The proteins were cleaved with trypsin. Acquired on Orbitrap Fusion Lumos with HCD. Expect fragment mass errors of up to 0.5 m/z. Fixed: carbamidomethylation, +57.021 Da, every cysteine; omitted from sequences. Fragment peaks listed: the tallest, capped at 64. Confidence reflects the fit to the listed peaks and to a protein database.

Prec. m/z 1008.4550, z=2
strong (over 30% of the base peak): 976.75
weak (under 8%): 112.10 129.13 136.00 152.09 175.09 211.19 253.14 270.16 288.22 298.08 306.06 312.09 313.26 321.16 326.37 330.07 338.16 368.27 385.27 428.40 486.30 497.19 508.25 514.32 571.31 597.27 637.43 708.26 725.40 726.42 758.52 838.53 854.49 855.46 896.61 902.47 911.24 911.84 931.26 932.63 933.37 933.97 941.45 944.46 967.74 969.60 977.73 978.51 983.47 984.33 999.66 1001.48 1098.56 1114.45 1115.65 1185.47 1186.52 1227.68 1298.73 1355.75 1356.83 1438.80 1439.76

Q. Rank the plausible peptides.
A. IRDEM[Oxidation]GLAMEEGCGIYR, probability 0.99

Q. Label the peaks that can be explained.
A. y1 = 175.09, y2 = 338.16, y4 = 508.25, y6 = 725.40, y7 = 854.49, y9 = 1114.45, y10 = 1185.47, y12 = 1355.75, b3 = 385.27, b4 = 514.32, b8 = 902.47, y2-NH3 = 321.16, b2-NH3 = 253.14, a4 = 486.30, parent-H2O^2 = 999.66, Imm-Y = 136.00, y6 iso1 = 726.42, y7 iso1 = 855.46, y9 iso1 = 1115.65, y10 iso1 = 1186.52, y12 iso1 = 1356.83

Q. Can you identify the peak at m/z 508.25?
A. For m/z 508.25, the assignment is y4: the last 4 residues (GIYR), charge 1+.

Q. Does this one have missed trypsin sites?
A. The sequence shows 1: after R2.